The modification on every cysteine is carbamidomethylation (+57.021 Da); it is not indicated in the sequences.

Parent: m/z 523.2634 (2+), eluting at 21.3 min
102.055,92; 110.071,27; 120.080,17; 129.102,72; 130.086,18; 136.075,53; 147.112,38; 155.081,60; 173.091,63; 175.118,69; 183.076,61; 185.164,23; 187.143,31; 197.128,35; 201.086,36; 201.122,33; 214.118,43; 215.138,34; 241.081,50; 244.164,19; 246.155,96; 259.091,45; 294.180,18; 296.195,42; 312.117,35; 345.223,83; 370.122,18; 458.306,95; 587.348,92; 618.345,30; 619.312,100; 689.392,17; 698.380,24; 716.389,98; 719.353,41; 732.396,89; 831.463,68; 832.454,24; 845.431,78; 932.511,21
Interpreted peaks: y1 +R at 175.118, y2 +A at 246.155, y3 +V at 345.223, y4 +L at 458.306, y5 +E at 587.348, y5(2+) at 294.180, y6 +E at 716.389, y7 +E at 845.431, b2 +EA at 201.086, y6-H2O at 698.380, b2-H2O at 183.076, b3-H2O at 312.117, a1 at 102.055, a2 at 173.091, int(EE-H2O) at 241.081, int(EE) at 259.091
Candidate peptides:
* EAEEELVAR [99%]
Molecular formula: C43H72N12O18; Calculated monoisotopic mass: 1044.5088 Da; Mass error: +3.3 ppm; Cleavages seen: 7 of 8; Precursor neutral mass: 1044.512 Da

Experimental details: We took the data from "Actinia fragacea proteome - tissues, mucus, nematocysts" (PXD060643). Sample organism: Actinia fragacea. Experimental condition: extract: SDT buffer protein extract, trypsin digest. Proteolysis was carried out with trypsin. Analysis was carried out on Q Exactive HF.